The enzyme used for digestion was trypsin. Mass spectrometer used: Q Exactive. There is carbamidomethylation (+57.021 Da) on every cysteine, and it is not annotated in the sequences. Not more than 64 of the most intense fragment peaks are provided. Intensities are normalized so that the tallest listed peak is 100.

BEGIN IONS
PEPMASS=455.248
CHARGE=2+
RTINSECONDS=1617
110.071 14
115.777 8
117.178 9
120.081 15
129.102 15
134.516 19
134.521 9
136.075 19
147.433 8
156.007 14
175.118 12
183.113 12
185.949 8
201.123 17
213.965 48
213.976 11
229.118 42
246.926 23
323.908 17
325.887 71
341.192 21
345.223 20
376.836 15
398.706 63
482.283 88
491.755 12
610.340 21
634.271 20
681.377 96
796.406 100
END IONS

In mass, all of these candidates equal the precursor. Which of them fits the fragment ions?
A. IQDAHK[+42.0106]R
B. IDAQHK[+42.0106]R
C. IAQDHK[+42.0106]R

B, peptide IDAQHK[+42.0106]R.

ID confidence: 0.99
Ion assignments: y6 796.406 | y5 681.377 | y3 482.283 | y6^2 398.706 | b2 229.118 | y5^2 341.192 | y4 610.340 | y2 345.223 | a2 201.123 | immonium H 110.071 | y1 175.118